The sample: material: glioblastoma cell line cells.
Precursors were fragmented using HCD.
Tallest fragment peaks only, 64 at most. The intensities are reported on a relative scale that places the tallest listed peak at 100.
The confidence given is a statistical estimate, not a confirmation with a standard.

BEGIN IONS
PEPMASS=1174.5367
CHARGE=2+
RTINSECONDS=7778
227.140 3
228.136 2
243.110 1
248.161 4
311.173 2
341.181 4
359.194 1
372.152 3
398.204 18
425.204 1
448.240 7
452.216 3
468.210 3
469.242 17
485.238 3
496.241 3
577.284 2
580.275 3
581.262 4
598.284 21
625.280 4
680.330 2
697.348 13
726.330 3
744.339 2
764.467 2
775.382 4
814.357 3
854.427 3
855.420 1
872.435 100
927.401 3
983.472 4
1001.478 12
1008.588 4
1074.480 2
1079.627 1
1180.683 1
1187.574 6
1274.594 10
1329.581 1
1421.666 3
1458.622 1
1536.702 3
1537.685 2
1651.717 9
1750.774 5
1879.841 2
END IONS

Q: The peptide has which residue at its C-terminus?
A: K (lysine).

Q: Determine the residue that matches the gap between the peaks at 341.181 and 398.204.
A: The gap amounts to 57.023; the matching residue is glycine (G) at residue mass 57.021.

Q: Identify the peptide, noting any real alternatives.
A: [+42.0106]-ALNGAEVDDFSWEPPTEAETK [0.99]

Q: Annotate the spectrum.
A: 227.140 b2; 228.136 internal LN; 243.110 internal NGA; 248.161 y2; 341.181 b3; 359.194 y3-18; 372.152 internal NGAE; 398.204 b4; 425.204 internal EPPT; 448.240 y4; 452.216 b5-17; 469.242 b5; 496.241 internal PPTEA; 577.284 y5; 580.275 b6-18; 581.262 b6-17; 598.284 b6; 625.280 internal PPTEAE; 680.330 b7-17; 697.348 b7; 775.382 y7; 854.427 y8-18; 855.420 y8-17; 872.435 y8; 927.401 b9; 983.472 y9-18; 1001.478 y9; 1074.480 b10; 1187.574 y10; 1274.594 y11; 1329.581 b12-18; 1421.666 y12; 1458.622 b13-18; 1536.702 y13; 1651.717 y14; 1750.774 y15; 1879.841 y16

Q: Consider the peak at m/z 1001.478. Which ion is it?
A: The identity of the m/z 1001.478 peak is y9: the last 9 residues (EPPTEAETK), charge 1+.